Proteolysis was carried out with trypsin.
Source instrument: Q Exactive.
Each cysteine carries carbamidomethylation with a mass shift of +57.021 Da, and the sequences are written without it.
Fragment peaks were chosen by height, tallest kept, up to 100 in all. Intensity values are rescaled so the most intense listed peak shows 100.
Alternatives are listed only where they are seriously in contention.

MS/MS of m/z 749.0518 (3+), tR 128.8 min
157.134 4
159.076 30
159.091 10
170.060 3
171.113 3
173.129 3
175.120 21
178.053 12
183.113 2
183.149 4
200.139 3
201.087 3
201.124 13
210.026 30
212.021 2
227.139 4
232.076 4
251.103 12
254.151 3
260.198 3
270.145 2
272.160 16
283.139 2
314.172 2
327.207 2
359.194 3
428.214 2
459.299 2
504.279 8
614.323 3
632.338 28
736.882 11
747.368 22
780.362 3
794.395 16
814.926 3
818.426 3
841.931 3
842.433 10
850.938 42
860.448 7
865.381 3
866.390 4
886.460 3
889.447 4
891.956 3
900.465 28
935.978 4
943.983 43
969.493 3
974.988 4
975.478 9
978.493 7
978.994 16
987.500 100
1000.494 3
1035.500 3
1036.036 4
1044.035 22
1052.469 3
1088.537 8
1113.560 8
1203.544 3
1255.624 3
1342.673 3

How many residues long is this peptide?
Number of residues: 20.

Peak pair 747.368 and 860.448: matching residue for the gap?
The peaks are 113.080 apart, matching leucine or isoleucine (L/I) with residue mass 113.084.

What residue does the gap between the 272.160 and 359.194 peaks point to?
The match is serine (S): gap 87.034, residue mass 87.032.

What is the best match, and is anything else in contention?
SALSSVLDRLDNNLDQSLER
Assignment confidence: 0.99

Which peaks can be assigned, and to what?
  987.500 y17^2+
  943.983 y16^2+
  850.938 y14^2+
  159.076 b2
  632.338 y5
  900.465 y15^2+
  747.368 y6
  1044.035 y18^2+
  175.120 y1
  272.160 b3
  794.395 y13^2+
  978.994 y17-NH3^2+
  201.124 internal LS
  736.882 y12^2+
  842.433 y7-H2O
  504.279 y4
  1088.537 y9
  860.448 y7
  978.493 y17-H2O^2+
  1036.036 b19^2+
  891.956 y15-NH3^2+
  173.129 internal LS-CO
  1203.544 y10
  359.194 b4
  841.931 y14-H2O^2+
  614.323 y5-H2O
  254.151 b3-H2O
  183.113 internal LS-H2O
  428.214 b5-H2O

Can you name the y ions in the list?
y1, y4, y5, y6, y7, y9, y10, y12, y13, y14, y15, y16, y17 and y18.

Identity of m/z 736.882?
Ion: y12^2+. m/z: 736.882. Corresponds to the last 12 residues (RLDNNLDQSLER), charge 2+.

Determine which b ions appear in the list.
b2, b3, b4 and b19.